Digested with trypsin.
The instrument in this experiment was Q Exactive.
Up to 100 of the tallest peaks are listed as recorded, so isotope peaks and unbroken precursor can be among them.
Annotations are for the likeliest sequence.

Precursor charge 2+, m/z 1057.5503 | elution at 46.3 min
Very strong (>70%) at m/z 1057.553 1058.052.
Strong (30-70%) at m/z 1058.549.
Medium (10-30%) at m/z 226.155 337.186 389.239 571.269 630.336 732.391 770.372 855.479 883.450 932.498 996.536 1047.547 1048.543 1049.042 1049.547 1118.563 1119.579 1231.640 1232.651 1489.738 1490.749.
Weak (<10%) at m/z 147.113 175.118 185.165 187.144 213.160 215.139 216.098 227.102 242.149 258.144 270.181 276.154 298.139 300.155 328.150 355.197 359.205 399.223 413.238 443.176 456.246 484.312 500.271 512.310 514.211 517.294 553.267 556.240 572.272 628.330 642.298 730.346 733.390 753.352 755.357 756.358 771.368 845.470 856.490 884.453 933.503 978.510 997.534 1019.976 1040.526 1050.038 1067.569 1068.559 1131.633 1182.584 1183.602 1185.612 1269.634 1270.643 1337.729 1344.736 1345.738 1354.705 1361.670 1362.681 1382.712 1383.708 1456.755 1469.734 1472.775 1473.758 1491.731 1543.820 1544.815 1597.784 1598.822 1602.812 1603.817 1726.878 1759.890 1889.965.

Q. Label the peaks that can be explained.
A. 147.113 = y1 +K; 276.154 = y2 +E; 389.239 = y3 +L; 517.294 = y4 +Q; 732.391 = y6 +SQ; 845.470 = y7 +I; 932.498 = y8 +S; 1047.547 = y9 +D; 1118.563 = y10 +A; 1231.640 = y11 +I; 1344.736 = y12 +L; 1472.775 = y13 +Q; 1543.820 = y14 +A; 1759.890 = y16 +TD; 226.155 = b2 +KP; 355.197 = b3 +E; 456.246 = b4 +T; 571.269 = b5 +D; 642.298 = b6 +A; 770.372 = b7 +Q; 883.450 = b8 +L; 996.536 = b9 +I; 1067.569 = b10 +A; 1182.584 = b11 +D; 1269.634 = b12 +S; 1382.712 = b13 +I; 1469.734 = b14 +S; 1597.784 = b15 +Q; 258.144 = y2-H2O; 500.271 = y4-NH3; 628.330 = y5-NH3; 337.186 = b3-H2O; 553.267 = b5-H2O; 753.352 = b7-NH3; 978.510 = b9-H2O; 1048.543 = precursor-H2O^2; 1057.553 = precursor^2; 216.098 = internal SQ; 227.102 = internal PE; 242.149 = internal QL; 300.155 = internal IAD; 328.150 = internal PET; 413.238 = internal LIAD; 443.176 = internal PETD; 514.211 = internal PETDA; 572.272 = b5 M+1; 733.390 = y6 M+1; 771.368 = b7 M+1; 884.453 = b8 M+1; 933.503 = y8 M+1; 997.534 = b9 M+1; 1049.042 = precursor-H2O^2 M+1; 1049.547 = precursor-H2O^2 M+2; 1058.052 = precursor^2 M+1; 1058.549 = precursor^2 M+2; 1232.651 = y11 M+1; 1270.643 = b12 M+1; 1345.738 = y12 M+1; 1383.708 = b13 M+1; 1544.815 = y14 M+1

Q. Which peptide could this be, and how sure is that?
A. {"KPETDAQLIADSISQQLEK": "99%"}
Probably co-isolated: IVGLEIGADDYIPKPFNPR [z=2] - 175.118 = y1; 213.160 = b2; 270.181 = b3; 512.310 = b5; 630.336 = y5; 855.479 = y7; 1131.633 = y9; 1489.738 = y13; 1602.812 = y14